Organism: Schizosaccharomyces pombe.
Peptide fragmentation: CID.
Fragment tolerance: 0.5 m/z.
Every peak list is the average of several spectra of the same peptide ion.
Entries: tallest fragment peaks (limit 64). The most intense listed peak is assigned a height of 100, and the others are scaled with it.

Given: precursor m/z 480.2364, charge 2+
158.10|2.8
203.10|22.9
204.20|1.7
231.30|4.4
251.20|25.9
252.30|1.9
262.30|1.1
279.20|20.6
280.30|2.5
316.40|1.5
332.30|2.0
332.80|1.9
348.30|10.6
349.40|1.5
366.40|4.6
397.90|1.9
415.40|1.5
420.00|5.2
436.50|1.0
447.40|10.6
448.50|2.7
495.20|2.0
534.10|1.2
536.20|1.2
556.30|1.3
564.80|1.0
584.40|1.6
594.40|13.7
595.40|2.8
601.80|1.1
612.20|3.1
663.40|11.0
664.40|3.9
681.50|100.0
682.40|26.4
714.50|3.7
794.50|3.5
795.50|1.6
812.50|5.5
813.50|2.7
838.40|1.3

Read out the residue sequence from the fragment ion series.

Since the precursor at m/z 480.2364 has charge 2+, its neutral mass is 958.458 Da.

y ladder, read from the C-terminal end, beginning with water plus a proton (19.018):
y? 348.30: +329.28 = a gap (residues unknown)
y? 447.40: +99.10 = V
y? 594.40: +147.00 = F
y? 681.50: +87.10 = S
y? 812.50: +131.00 = M
Gap from the last y ion to MH+: 146.97 = F

b series, read from the N-terminus, starting from a proton (1.007):
b2 279.20: +278.19 = possibly D + Y, or F + M, or M + M(+15.99) (order not shown)
b3 366.40: +87.20 = S
b? 813.50: +447.10 = a gap (residues unknown)
Spacing between the final b ion and MH+ minus water: 127.95 = K/Q

b 813.50 plus y 348.30 differs from the neutral mass plus two protons by 201.33 = possibly N + S (order not shown)

What the steps support is FMSFV[201.33 Da](K/Q); they leave the rest open.

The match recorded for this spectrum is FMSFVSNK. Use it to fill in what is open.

SN accounts for the 201.33 gap (calc. 201.075).
Total: 958.458 Da calculated, 958.458 Da from the precursor.

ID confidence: 99%
Fragment assignments:
* 251.20 = a2
* 279.20 = b2
* 348.30 = y3
* 366.40 = b3
* 447.40 = y4
* 448.50 = y4 iso1
* 594.40 = y5
* 663.40 = y6-H2O
* 681.50 = y6
* 682.40 = y6 iso1
* 794.50 = y7-H2O
* 812.50 = y7
* 813.50 = b7